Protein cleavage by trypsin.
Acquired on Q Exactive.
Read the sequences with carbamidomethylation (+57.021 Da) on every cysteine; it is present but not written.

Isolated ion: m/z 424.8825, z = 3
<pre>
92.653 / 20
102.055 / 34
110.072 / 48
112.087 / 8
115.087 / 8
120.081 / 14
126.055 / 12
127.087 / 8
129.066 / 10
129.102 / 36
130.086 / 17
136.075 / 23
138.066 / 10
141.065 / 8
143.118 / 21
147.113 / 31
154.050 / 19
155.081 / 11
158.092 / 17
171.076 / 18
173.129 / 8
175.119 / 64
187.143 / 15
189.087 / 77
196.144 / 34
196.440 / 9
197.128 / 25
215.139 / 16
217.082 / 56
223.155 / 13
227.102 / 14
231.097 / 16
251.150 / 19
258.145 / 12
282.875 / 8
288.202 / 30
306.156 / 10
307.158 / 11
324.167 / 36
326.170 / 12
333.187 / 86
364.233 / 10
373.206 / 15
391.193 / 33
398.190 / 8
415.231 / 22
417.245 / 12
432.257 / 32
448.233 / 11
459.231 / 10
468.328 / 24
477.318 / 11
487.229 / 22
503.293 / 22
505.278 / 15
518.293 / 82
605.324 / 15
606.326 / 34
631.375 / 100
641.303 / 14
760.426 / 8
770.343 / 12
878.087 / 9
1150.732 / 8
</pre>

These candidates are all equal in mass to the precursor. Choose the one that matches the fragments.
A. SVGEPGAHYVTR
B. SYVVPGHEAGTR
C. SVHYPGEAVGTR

Select C (SVHYPGEAVGTR).

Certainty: very high, 99%
Fragment matches: y1 +R 175.119, y3 +GT 333.187, y4 +V 432.257, y5 +A 503.293, b3 +SVH 324.167, b4 +Y 487.229, b6 +PG 641.303, b7 +E 770.343, y1-NH3 158.092, y4-NH3 415.231, b3-H2O 306.156, a4 459.231, VGT internal 258.145, immonium E 102.055, immonium H 110.072, immonium R-NH3 112.087, immonium Y 136.075